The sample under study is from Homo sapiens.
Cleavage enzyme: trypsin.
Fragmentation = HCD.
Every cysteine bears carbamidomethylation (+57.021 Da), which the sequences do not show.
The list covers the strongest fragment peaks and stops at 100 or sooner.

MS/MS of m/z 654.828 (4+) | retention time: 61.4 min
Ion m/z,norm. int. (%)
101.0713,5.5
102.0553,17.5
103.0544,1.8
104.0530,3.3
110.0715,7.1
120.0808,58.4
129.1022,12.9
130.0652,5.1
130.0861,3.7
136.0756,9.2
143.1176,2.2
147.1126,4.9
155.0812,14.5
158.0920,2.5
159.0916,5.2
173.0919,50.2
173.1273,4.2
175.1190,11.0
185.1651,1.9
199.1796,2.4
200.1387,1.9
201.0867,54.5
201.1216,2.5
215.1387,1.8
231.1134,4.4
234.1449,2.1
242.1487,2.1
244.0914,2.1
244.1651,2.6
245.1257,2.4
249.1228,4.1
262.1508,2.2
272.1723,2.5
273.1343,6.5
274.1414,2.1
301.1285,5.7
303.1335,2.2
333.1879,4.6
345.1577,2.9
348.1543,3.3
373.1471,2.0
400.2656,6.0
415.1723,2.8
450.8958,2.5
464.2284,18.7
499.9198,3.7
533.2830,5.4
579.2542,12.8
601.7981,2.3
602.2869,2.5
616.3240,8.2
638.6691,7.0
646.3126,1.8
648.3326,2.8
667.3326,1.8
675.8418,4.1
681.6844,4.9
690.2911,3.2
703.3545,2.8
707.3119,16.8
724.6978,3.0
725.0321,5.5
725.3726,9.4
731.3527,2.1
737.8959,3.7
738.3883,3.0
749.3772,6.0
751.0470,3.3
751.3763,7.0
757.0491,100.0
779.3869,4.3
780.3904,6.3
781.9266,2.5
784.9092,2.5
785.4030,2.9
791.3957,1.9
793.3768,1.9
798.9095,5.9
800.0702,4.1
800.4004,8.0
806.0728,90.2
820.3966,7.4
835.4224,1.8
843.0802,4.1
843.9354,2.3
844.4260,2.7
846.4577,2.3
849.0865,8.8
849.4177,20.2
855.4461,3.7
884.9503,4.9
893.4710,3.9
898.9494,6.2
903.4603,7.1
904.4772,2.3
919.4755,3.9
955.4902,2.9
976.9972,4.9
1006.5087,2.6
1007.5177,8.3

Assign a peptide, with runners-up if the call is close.
AEFPEEARPDRGTLQVLQDMASR 99%

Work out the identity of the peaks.
imm Q at 101.07, imm E at 102.06, imm M at 104.05, imm F at 120.08, y1-NH3 at 158.09, a2 at 173.09, y1 at 175.12, b2 at 201.09, internal TL at 215.14, internal LQ at 242.15, internal QD at 244.09, y2-NH3 at 245.13, y2 at 262.15, y3 at 333.19, y6-H2O++ at 345.16, b3 at 348.15, y4 at 464.23, y5 at 579.25, y17+++ at 638.67, y18+++ at 681.68, y6-NH3 at 690.29, y6 at 707.31, y19+++ at 724.70, y19+++ 13C at 725.03, y19+++ 13C2 at 725.37, y13++ at 737.90, y20+++ at 757.05, y21+++ at 806.07, y7 at 820.40, y15-NH3++ at 835.42, y15++ at 843.94, y22+++ at 849.09, b15++ at 849.42, b16++ at 898.95, b17++ at 955.49

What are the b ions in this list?
b2, b3, b15, b16 and b17.